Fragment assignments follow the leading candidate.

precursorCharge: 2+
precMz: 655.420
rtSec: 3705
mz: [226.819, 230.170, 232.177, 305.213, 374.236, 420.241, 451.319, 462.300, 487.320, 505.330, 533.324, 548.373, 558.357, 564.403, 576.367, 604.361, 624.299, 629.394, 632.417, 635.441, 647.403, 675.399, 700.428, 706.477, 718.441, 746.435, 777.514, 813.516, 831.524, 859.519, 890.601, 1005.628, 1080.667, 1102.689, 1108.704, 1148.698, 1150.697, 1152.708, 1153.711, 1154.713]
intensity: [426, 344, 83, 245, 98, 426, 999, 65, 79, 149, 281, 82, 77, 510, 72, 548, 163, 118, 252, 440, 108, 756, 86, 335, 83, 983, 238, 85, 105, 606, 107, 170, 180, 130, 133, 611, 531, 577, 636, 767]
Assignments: whole tag 305.213 | b1 420.241 | y1 451.319 | a2 505.330 | b2 533.324 | y2 564.403 | a3 576.367 | b3 604.361 | y3 635.441 | a4 647.403 | b4 675.399 | y4 706.477 | a5 718.441 | b5 746.435 | y5 777.514 | a6 831.524 | b6 859.519 | y6 890.601
Best match: (tmtpro)-S(fo)IAAAIK(tmtpro), highly likely
Chemical formula: C47[13C]14H106N10[15N]4O16 | Monoisotopic mass: 1308.8262 Da | Share of listed intensity explained: 55% | Cleavages seen: 6 of 6 | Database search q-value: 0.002 | From protein: Small ribosomal subunit protein uS3 (rpsC, Q6MJ20) | Location: 137-143 | Organism: Bdellovibrio bacteriovorus

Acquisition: Digestion was done with trypsin. Recorded on Orbitrap Fusion Lumos.